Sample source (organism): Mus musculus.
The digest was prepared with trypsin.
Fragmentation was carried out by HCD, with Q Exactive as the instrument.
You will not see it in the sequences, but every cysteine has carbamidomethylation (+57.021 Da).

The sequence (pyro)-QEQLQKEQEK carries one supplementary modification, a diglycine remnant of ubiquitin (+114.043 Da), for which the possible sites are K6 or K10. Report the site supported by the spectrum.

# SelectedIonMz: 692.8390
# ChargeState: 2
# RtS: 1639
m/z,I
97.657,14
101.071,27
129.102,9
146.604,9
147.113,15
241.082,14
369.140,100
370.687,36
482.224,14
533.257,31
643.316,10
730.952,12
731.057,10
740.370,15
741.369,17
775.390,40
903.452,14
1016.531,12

Placement on K6 fits y_1 at 147.113 and y_4 at 533.257; placement on K10 does not. Site = K6; peptide = (pyro)-QEQLQK(gg)EQEK.

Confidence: 0.99
Peaks accounted for:
| m/z | ion |
|---|---|
| 369.140 | b_3 |
| 775.390 | y_5 |
| 533.257 | y_4 |
| 101.071 | imm(Q) |
| 147.113 | y_1 |
| 241.082 | b_2 |
| 482.224 | b_4 |
| 903.452 | y_6 |
| 1016.531 | y_7 |
| 129.102 | y_1-H2O |